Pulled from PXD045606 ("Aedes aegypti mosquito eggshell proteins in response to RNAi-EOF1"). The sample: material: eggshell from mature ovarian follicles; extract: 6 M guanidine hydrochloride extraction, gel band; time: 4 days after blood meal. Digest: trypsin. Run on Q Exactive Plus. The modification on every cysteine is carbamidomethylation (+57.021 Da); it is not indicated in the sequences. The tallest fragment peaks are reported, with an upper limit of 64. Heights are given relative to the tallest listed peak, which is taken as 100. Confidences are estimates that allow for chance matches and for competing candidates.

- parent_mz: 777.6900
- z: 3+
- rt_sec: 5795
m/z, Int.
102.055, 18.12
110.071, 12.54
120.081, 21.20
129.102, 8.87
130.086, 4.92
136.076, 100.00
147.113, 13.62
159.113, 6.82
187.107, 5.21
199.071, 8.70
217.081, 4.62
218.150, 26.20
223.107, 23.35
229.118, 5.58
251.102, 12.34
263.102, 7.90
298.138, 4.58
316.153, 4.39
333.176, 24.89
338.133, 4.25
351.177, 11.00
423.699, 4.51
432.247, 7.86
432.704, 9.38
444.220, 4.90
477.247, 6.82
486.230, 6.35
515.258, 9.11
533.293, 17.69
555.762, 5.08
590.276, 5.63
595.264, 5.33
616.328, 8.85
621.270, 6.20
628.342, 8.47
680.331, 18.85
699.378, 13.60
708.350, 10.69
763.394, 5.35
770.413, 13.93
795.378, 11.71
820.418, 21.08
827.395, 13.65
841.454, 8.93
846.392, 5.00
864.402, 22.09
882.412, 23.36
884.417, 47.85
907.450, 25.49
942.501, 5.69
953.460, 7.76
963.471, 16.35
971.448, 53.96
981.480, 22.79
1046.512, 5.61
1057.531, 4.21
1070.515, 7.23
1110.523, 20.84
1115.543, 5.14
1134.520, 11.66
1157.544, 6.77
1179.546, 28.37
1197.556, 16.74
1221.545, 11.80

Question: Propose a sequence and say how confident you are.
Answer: VNHPM(ox)LSSVESYSGFM(ox)TVDAK
Posterior probability: 99%
Not ruled out: none

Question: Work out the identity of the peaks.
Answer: 102.055 immonium E | 110.071 immonium H | 120.081 immonium F | 129.102 y(1)-18 | 130.086 y(1)-17 | 136.076 immonium Y | 147.113 y(1) | 159.113 SV-28 internal | 187.107 SV internal | 199.071 ES-18 internal | 217.081 ES internal | 218.150 y(2) | 223.107 SY-28 internal | 229.118 VE internal | 251.102 SY internal | 298.138 b(5)^2 | 316.153 y(3)-17 | 333.176 y(3) | 338.133 SYS internal | 351.177 b(3) | 432.247 y(4) | 432.704 b(8)-18^2 | 486.230 y(9)^2 | 533.293 y(5) | 555.762 b(10)^2 | 590.276 b(11)-18^2 | 595.264 b(5) | 616.328 y(6)-64 | 680.331 y(6) | 708.350 b(6) | 763.394 y(7)-64 | 795.378 b(7) | 820.418 y(8)-64 | 827.395 y(7) | 864.402 b(8)-18 | 882.412 b(8) | 884.417 y(8) | 907.450 y(9)-64 | 963.471 b(9)-18 | 971.448 y(9) | 981.480 b(9) | 1070.515 y(10)-64 | 1110.523 b(10) | 1134.520 y(10) | 1157.544 y(11)-64 | 1179.546 b(11)-18 | 1197.556 b(11) | 1221.545 y(11)

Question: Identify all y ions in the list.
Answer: y1, y2, y3, y4, y5, y6, y7, y8, y9, y10 and y11.